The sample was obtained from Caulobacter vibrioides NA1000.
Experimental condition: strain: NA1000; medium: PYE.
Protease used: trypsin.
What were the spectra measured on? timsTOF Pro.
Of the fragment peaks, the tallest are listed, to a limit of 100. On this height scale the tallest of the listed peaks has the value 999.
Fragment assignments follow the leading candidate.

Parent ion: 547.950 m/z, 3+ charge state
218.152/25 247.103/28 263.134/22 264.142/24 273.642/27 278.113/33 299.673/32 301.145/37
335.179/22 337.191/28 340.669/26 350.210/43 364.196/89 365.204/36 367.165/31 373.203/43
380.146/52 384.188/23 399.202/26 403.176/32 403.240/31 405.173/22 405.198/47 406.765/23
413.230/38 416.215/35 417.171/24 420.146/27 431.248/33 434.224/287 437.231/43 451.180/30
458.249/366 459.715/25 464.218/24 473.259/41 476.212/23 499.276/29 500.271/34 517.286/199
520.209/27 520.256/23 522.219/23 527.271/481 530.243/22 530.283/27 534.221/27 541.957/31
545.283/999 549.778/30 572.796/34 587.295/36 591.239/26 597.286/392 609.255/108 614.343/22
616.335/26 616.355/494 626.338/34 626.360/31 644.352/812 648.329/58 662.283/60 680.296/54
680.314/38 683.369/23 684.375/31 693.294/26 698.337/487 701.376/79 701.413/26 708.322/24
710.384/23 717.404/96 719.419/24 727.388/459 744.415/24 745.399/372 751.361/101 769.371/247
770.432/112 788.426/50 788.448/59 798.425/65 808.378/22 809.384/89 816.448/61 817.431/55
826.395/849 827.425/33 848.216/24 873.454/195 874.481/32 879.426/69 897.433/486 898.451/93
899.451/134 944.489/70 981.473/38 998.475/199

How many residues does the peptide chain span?
The peptide has 16 residues.

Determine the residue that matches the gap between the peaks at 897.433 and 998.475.
The gap is 101.042, which matches threonine (T), residue mass 101.048.

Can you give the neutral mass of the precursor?
Mass (neutral) 1640.828 Da, computed as (m/z − 1.00728) × 3.

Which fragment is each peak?
- 218.152: y2
- 434.224: y4
- 597.286: y5
- 698.337: y6
- 769.371: y7
- 826.395: y8
- 897.433: y9
- 998.475: y10
- 458.249: b4
- 545.283: b5
- 644.352: b6
- 745.399: b7
- 373.203: b7++
- 816.448: b8
- 873.454: b9
- 437.231: b9++
- 944.489: b10
- 416.215: y4-H2O
- 680.314: y6-H2O
- 340.669: y6-H2O++
- 751.361: y7-H2O
- 808.378: y8-H2O
- 879.426: y9-H2O
- 527.271: b5-H2O
- 264.142: b5-H2O++
- 626.338: b6-H2O
- 727.388: b7-H2O
- 364.196: b7-H2O++
- 798.425: b8-H2O
- 517.286: a5
- 616.355: a6
- 717.404: a7
- 380.146: int. YTD
- 451.180: int. YTDA

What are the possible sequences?
RGPFSVTAGATYTDAK
Certainty: probable, 90%

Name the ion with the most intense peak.
The ion b5 gives the peak at m/z 545.283; it corresponds to the first 5 residues (RGPFS), charge 1+.

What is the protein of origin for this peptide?
TonB-dependent receptor (CCNA_03249, A0A0H3CBW4), residues 704 to 719.

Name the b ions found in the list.
b4, b5, b6, b7, b8, b9 and b10.

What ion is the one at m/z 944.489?
The signal at m/z 944.489 corresponds to b10, namely the first 10 residues (RGPFSVTAGA), charge 1+.